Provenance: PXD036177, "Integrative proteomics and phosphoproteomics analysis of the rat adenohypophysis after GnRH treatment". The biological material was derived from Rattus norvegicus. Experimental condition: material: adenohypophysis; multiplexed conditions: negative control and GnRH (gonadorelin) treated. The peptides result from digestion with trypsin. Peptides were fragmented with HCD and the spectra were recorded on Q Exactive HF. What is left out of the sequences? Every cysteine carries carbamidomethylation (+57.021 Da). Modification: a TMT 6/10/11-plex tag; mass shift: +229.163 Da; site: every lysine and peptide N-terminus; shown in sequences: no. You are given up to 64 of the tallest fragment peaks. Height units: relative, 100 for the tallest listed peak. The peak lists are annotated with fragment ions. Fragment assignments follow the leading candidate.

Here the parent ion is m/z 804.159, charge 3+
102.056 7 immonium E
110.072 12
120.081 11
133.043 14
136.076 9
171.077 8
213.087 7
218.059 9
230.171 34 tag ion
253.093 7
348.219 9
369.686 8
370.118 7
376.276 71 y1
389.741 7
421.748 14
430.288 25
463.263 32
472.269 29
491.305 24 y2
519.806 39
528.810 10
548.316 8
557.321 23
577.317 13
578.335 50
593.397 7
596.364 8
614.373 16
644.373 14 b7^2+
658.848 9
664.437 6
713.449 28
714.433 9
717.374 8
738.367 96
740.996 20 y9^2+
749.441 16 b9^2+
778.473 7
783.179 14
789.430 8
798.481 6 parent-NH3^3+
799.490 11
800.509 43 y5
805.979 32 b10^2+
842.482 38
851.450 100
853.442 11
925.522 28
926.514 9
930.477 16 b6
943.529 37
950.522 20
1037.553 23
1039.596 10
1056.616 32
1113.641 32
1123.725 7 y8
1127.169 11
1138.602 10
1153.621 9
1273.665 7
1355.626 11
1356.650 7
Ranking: {"NELQTDKPIIPLVDK": 0.90}
Calculated mass: 2409.4451 Da
Intensity explained: 23%
Cleavages seen: 6 of 14
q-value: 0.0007
Order not fixed by the main ion series: N1-D6, P8-I9, P11-V13
Looks chimeric with: SLPSVETLGCTSVICSDK/3 at m/z 804.43, with 430.288 b2; 578.335 y3; 614.373 b4; 738.367 y4; 842.482 b6; 851.450 y5; 943.529 b7; 950.522 y6; 1037.553 y7; 1056.616 b8; 1113.641 b9; 1138.602 y8; 1273.665 b10